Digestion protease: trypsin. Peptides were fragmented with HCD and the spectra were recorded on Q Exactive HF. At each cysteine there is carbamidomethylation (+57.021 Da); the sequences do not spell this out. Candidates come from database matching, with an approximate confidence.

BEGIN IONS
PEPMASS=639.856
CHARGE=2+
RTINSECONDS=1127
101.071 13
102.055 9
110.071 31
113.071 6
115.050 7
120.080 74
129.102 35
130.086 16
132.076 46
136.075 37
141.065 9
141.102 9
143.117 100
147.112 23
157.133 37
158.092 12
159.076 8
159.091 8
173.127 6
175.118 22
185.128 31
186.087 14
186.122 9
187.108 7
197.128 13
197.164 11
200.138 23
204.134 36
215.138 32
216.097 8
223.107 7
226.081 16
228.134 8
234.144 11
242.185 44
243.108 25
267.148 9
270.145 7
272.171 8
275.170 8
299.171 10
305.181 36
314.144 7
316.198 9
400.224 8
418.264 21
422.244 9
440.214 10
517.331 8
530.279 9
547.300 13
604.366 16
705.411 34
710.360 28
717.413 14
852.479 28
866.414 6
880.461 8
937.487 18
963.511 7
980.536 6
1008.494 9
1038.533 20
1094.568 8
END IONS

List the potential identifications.
- LANQFTSVLTGK	99%

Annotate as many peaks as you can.
- y1 +K, 147.112
- y2 +G, 204.134
- y3 +T, 305.181
- y4 +L, 418.264
- y5 +V, 517.331
- y6 +S, 604.366
- y7 +T, 705.411
- y8 +F, 852.479
- y9 +Q, 980.536
- b2 +LA, 185.128
- b3 +N, 299.171
- y1-18, 129.102
- y1-17, 130.086
- y2-18, 186.122
- y2-17, 187.108
- y9-17, 963.511
- a2, 157.133
- ANQ internal, 314.144
- imm(Q), 101.071
- imm(F), 120.080
Likely co-fragmented peptide: ELTGGIYFGAPR/2 at m/z 640.83, with y1 175.118, y2 272.171, y5 547.300, y6 710.360, y8 880.461, y9 937.487, y10 1038.533